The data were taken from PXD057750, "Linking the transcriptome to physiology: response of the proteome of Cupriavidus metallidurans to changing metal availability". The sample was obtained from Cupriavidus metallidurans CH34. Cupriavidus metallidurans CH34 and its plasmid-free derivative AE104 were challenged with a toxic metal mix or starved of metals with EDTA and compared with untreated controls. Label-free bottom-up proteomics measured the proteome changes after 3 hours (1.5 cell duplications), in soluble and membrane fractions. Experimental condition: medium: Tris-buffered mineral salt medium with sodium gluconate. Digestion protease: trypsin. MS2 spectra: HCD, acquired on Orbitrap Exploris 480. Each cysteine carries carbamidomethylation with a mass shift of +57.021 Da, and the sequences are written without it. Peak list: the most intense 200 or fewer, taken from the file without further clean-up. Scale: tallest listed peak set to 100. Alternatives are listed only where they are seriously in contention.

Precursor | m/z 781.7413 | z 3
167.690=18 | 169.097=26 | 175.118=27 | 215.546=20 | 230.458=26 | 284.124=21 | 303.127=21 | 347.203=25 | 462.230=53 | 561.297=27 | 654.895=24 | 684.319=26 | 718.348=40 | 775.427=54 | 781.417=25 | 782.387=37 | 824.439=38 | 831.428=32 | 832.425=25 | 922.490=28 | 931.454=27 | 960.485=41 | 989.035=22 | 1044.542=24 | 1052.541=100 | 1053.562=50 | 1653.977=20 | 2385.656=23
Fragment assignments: 175.118 is y1 | 347.203 is y3 | 462.230 is y4 | 561.297 is y5 | 775.427 is y7 | 922.490 is y8 | 824.439 is b7 | 1052.541 is b9 | 169.097 is int(PA) | 284.124 is int(DPA)
Best hit: WLRPAEAIDPASNFTLVN[Deamidated]ATR
Confidence in the match: 0.90
Alternative assignments: none
Matched intensity: 44%
Bond coverage: 8 of 20
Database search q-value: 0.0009
Protein's organism: Cupriavidus metallidurans
Observed mass: 2342.202 Da
Stretches of unproven order: W1-A7, I8-D9, P10-N13, T15-L16, A19-T20